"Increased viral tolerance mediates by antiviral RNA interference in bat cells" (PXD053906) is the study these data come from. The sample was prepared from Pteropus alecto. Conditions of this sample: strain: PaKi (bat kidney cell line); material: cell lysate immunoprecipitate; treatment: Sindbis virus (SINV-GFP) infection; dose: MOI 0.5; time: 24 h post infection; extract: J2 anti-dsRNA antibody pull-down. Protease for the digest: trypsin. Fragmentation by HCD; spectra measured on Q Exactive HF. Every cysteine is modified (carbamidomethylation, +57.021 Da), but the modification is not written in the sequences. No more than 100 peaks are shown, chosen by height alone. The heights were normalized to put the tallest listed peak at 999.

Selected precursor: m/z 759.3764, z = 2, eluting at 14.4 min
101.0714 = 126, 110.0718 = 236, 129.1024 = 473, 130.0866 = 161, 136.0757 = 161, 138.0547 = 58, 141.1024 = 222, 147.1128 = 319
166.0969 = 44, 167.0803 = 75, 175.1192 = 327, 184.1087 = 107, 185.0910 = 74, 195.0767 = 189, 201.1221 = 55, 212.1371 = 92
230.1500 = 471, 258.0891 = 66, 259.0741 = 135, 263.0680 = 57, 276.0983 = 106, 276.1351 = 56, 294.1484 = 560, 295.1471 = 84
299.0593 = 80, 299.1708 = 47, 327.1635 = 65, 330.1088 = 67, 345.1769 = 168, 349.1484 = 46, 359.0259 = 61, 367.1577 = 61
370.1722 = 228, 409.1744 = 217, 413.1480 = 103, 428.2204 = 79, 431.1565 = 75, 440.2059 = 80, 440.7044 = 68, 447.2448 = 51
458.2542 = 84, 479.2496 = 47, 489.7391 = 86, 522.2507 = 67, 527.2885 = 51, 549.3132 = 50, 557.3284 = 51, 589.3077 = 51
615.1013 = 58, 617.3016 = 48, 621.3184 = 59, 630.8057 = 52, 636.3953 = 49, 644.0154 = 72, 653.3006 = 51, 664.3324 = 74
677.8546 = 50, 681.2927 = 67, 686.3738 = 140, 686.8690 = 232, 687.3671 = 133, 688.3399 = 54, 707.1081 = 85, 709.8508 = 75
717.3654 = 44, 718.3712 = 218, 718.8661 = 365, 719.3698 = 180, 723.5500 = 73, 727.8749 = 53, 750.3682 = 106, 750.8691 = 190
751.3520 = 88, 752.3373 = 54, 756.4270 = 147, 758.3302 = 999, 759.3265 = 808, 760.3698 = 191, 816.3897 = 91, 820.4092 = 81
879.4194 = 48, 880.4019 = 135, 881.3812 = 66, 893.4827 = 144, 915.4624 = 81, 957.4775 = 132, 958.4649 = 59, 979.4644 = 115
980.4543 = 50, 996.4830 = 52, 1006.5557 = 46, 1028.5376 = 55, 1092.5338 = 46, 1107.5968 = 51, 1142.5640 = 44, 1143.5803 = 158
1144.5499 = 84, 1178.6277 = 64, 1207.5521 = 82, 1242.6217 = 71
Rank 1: QM(+15.99)ATLHAQVIDM(+15.99)K, 0.99
Modifications: oxidation on M2 and oxidation on M12 | Molecular formula: C63H108N18O21S2 | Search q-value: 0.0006 | Taxon: Pteropus alecto | Order taken from the database: Q1-M2, A3-L5, A7-Q8
Fragment assignments:
mz,ion
294.1484,y2
129.1024,y1-H2O
230.1500,y2-CH4SO
147.1128,y1
110.0718,H immonium
409.1744,y3
750.8691,precursor-NH3 2+
345.1769,y3-CH4SO
130.0866,y1-NH3
893.4827,y8-CH4SO
880.4019,b8-NH3
259.0741,b2-NH3
957.4775,y8
101.0714,a1
979.4644,b9-NH3
276.0983,b2
750.3682,precursor-H2O 2+
751.3520,b7-H2O
489.7391,b9-H2O 2+
458.2542,y4-CH4SO
1207.5521,b11-NH3
820.4092,y7
440.2059,b8-H2O 2+
431.1565,b4-NH3
1242.6217,y11
440.7044,b8-H2O 2+ 13C
681.2927,b6-NH3
330.1088,b3-NH3
522.2507,y4
258.0891,b2-H2O
621.3184,y5
276.1351,y2-H2O
752.3373,b7-NH3
996.4830,b9
557.3284,y5-CH4SO
447.2448,y8-CH4SO 2+
879.4194,b8-H2O
299.1708,internal AQV
479.2496,y8 2+
1006.5557,y9-CH4SO
1092.5338,b10-NH3